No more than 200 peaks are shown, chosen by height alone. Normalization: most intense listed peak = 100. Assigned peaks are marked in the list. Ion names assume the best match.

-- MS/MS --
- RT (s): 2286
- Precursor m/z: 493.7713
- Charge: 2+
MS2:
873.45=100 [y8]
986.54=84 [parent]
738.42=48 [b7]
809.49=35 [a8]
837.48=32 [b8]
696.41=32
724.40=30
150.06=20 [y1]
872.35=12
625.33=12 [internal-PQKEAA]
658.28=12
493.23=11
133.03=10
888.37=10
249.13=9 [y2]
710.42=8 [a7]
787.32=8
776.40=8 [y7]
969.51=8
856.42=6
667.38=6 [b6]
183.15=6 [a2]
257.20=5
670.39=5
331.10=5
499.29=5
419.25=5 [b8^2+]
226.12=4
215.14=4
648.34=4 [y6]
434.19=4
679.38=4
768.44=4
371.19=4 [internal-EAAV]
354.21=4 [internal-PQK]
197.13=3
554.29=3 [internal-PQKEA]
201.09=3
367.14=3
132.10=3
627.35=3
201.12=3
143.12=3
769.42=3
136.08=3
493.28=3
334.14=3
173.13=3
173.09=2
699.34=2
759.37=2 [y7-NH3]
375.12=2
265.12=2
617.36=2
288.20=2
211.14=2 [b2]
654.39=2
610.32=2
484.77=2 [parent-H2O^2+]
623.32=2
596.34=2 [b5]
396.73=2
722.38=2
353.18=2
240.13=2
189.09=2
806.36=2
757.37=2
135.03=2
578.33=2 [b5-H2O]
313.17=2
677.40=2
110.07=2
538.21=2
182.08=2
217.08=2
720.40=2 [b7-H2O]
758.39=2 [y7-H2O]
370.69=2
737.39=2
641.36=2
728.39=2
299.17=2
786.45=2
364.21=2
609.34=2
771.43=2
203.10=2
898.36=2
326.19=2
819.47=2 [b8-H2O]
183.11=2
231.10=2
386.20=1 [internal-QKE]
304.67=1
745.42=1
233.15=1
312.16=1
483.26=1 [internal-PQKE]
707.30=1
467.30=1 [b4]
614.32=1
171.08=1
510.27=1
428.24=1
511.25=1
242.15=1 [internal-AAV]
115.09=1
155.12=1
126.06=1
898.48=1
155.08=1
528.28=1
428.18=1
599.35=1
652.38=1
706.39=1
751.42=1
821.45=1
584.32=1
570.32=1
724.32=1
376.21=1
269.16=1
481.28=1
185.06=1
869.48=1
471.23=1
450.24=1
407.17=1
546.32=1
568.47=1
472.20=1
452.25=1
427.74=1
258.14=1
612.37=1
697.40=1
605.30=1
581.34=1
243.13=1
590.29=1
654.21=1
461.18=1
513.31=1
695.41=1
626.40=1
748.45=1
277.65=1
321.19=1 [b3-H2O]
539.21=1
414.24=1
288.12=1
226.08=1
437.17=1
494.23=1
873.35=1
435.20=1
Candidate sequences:
1. LPQKEAAVM	0.99
Modified residues: none; Precursor mass error: +1.4 ppm; Share of listed intensity explained: 54%; Backbone bonds with an ion: 8 of 8; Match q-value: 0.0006; Protein's organism: Homo sapiens

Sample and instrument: Sample: Homo sapiens. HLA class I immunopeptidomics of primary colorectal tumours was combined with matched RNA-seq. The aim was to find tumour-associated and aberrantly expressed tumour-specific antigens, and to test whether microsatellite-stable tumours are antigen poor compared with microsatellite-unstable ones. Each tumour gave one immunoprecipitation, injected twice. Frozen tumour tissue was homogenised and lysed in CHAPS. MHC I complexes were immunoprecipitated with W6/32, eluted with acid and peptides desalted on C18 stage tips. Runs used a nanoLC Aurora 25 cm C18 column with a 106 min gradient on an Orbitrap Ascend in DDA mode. Conditions of this sample: material: primary tumor tissue (large intestine); clinical group: colorectal adenocarcinoma; extract: HLA class I peptides (W6/32 immunoprecipitation). Digestion enzyme: none used. MS used: Orbitrap Ascend.